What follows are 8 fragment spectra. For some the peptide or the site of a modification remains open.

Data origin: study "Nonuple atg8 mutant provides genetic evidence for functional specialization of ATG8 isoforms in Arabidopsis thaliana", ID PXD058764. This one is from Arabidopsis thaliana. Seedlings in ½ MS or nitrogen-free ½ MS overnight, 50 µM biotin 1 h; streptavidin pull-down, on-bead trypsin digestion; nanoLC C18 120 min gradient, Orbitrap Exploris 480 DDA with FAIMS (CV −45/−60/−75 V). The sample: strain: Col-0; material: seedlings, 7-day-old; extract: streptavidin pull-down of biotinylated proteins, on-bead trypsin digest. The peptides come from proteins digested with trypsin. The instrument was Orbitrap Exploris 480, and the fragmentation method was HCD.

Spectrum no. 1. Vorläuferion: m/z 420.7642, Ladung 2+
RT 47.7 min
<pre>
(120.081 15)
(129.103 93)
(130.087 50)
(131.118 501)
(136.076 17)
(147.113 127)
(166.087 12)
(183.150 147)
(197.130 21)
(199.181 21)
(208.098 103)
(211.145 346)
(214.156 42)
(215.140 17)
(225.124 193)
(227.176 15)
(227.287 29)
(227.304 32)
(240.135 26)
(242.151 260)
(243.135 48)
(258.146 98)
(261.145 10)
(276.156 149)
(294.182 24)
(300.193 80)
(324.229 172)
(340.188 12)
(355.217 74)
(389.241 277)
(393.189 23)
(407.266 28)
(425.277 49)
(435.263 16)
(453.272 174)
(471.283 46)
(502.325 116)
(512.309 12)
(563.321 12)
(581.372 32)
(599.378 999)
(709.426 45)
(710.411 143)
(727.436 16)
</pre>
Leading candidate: IQPLLEK
ID confidence: 0.70
Other possibilities: IQPILEK, probability 0.25
The sequence fits with Ile and with Leu.
Labelled peaks, assuming the first: 129.103 y1-H2O, 130.087 y1-NH3, 147.113 y1, 183.150 internal PL-CO, 199.181 internal LL-CO, 211.145 internal PL, 214.156 a2, 215.140 internal LE-CO, 225.124 b2-NH3, 227.176 internal LL, 242.151 b2, 243.135 internal LE, 258.146 y2-H2O, 276.156 y2, 300.193 y5++, 324.229 internal PLL, 355.217 y6-H2O++, 389.241 y3, 435.263 b4-NH3, 453.272 internal PLLE, 502.325 y4, 581.372 y5-H2O, 599.378 y5, 709.426 y6-H2O, 710.411 y6-NH3, 727.436 y6

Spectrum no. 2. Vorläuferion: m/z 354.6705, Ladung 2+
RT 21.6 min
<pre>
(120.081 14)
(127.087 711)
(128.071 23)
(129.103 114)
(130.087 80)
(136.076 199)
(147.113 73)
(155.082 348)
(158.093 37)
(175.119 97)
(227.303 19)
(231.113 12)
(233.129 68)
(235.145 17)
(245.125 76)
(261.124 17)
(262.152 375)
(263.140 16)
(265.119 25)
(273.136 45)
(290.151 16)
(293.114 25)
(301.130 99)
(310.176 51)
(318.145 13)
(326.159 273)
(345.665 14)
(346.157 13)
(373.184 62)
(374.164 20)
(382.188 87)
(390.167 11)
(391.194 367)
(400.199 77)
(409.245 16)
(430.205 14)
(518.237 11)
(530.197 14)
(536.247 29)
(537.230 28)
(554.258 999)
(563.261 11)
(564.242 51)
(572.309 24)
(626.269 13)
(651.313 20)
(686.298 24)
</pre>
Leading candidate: unassigned

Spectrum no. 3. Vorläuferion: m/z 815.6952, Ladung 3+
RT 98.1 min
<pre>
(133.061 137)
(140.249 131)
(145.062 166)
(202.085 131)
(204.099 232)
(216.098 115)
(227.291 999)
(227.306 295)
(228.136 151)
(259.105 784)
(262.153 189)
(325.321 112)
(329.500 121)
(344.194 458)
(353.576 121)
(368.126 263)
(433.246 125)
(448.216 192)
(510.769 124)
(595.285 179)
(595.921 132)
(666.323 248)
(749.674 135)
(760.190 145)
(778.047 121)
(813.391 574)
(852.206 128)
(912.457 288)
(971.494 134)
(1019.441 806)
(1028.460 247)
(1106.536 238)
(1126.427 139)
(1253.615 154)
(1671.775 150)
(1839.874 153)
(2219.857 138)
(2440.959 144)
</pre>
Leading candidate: unassigned

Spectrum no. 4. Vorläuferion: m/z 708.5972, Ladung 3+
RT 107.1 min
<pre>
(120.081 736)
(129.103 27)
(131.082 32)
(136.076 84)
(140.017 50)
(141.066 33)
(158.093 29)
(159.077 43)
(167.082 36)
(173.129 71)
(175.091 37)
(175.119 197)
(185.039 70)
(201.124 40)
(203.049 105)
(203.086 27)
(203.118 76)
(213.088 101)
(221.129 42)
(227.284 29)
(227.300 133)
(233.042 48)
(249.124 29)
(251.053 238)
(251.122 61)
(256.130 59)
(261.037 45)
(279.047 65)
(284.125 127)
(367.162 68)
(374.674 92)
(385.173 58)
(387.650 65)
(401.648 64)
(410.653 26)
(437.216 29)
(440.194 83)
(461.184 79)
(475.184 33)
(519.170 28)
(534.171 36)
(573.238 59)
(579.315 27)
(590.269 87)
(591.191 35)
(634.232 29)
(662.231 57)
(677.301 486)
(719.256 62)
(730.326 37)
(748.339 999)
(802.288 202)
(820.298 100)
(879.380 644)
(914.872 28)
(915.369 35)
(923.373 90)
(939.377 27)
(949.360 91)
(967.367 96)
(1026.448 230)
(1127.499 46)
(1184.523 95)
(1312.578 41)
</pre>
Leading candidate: unassigned

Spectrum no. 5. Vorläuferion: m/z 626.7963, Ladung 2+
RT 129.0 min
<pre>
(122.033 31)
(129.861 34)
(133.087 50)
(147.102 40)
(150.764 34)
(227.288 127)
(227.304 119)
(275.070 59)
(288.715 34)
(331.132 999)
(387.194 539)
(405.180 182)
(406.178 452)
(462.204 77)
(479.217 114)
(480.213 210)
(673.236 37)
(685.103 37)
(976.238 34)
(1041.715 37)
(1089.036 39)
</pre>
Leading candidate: unidentified

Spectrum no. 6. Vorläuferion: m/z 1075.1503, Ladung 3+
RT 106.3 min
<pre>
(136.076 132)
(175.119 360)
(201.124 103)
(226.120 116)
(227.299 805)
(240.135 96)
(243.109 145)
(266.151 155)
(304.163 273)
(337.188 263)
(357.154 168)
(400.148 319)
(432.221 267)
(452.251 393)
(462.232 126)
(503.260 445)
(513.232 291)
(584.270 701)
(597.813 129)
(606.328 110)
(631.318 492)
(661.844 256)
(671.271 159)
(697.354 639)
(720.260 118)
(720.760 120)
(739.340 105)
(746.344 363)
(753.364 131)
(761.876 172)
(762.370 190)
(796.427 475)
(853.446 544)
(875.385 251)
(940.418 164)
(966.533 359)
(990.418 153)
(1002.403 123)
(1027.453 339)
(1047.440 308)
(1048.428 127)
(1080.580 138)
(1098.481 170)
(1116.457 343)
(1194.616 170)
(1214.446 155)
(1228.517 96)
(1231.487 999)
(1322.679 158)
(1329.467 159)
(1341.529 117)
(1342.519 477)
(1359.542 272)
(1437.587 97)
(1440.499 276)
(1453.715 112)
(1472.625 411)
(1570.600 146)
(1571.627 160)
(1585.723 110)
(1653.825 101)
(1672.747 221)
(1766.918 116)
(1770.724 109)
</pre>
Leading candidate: not identified

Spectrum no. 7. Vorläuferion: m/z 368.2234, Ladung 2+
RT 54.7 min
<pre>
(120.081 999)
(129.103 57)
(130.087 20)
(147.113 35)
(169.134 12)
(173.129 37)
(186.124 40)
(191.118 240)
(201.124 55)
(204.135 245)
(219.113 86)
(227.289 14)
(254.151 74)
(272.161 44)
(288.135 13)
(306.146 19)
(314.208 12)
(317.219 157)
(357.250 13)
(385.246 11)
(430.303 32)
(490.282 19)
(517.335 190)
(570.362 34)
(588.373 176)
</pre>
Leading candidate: FASLIGK
ID confidence: 0.95
Chemical formula: C35H58N8O9 | Calculated mass: 734.4327 Da | Error: -0.6 ppm | Matched intensity: 98% | Residues whose order the peaks leave open: none
Labelled peaks: 120.081 imm F, 129.103 y1-H2O, 130.087 y1-NH3, 147.113 y1, 173.129 internal SL-CO, 186.124 y2-H2O, 191.118 a2, 201.124 internal SL, 204.135 y2, 219.113 b2, 254.151 internal ASL-H2O, 272.161 internal ASL, 288.135 b3-H2O, 306.146 b3, 314.208 internal SLI, 317.219 y3, 385.246 internal ASLI, 430.303 y4, 517.335 y5, 570.362 y6-H2O, 588.373 y6

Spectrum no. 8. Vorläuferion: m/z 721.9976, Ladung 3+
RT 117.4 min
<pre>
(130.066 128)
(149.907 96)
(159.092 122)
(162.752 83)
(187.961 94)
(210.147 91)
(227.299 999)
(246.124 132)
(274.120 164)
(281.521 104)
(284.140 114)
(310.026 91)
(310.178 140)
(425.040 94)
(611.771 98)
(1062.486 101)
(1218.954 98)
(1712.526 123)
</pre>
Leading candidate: SWVNFPWGQSMEYEIYK
ID confidence: 0.60
Labelled peaks: 159.092 imm W, 246.124 a2, 274.120 b2, 310.178 y2, 1062.486 y8